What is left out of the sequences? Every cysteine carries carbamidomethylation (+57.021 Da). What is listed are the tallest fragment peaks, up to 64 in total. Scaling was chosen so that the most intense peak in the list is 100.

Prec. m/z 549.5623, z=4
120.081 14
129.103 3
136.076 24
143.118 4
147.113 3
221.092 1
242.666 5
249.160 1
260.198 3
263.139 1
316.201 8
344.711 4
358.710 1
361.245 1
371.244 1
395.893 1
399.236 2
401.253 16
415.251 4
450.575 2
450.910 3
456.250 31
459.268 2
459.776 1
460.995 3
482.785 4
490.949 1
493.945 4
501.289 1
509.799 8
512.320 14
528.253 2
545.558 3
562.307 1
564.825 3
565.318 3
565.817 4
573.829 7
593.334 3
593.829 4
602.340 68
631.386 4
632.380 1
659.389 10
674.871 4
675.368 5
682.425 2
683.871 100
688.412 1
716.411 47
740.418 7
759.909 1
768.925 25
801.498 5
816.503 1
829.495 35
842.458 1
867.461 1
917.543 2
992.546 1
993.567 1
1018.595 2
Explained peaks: 147.113 is y1 +K | 260.198 is y2 +L | 361.245 is y3 +T | 816.503 is y8 | 917.543 is y9 +T | 1018.595 is y10 +T | 509.799 is y10²⁺ | 573.829 is y11²⁺ +Q | 602.340 is y12²⁺ +G | 683.871 is y13²⁺ +Y | 456.250 is y13³⁺ | 740.418 is y14²⁺ +L | 493.945 is y14³⁺ | 768.925 is y15²⁺ +G | 842.458 is y16²⁺ +F | 399.236 is b3 +LRE | 512.320 is b4 +I | 659.389 is b5 +F | 716.411 is b6 +G | 358.710 is b6²⁺ | 829.495 is b7 +L | 415.251 is b7²⁺ | 129.103 is y1-H2O | 501.289 is y10-NH3²⁺ | 564.825 is y11-H2O²⁺ | 565.318 is y11-NH3²⁺ | 593.334 is y12-H2O²⁺ | 593.829 is y12-NH3²⁺ | 674.871 is y13-H2O²⁺ | 371.244 is a3 | 688.412 is a6 | 801.498 is a7 | 221.092 is YG internal | 120.081 is F immonium | 136.076 is Y immonium | 565.817 is y11-NH3²⁺ iso1 | 675.368 is y13-H2O²⁺ iso1
Potential peptides:
  LREIFGLYGQTTGKGNVTLK (confidence 0.99)
Modifications: none
Calculated monoisotopic mass: 2194.2110 Da
Error: +4.1 ppm
Protein's organism: Homo sapiens

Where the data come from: The sample was obtained from Homo sapiens. Proteolysis was carried out with trypsin. The data were collected using HCD fragmentation.